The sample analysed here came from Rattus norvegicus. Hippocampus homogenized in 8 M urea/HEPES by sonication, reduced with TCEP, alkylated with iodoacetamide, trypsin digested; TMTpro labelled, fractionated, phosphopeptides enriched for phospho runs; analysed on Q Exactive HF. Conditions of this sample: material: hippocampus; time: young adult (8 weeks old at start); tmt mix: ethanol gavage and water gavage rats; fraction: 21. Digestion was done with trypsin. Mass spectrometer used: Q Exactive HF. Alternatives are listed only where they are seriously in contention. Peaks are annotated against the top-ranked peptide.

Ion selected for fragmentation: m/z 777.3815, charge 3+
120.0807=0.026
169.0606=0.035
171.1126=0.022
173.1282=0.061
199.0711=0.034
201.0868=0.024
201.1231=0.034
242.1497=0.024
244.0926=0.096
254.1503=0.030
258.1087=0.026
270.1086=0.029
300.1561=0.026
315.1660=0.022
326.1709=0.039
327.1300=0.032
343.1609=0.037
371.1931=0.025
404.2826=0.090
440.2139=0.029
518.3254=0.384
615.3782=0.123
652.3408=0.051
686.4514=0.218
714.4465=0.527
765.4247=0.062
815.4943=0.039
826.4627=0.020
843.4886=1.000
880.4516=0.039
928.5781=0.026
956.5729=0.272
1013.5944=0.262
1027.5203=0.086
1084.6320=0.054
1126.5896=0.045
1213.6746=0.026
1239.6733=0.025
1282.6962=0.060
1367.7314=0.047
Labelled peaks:
652.3408  y6
765.4247  y7
880.4516  y8
1027.5203  y9
1126.5896  y10
1239.6733  y11
1367.7314  y13
244.0926  b3
343.1609  b4
169.0606  b2-H2O
315.1660  a4
120.0807  imm(F)
Best hit: [Acetyl]-SGGVYGGDEVGALVFDIGSFSVR - 90%
Precursor error: +0.0 ppm | Explained intensity: 14% | Bond coverage: 9 of 22 | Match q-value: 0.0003 | From protein: Actin-like protein 6B (Actl6b, P86173) | Residues whose order the peaks leave open: S1-G3, Y5-V10, G11-A12, G18-R23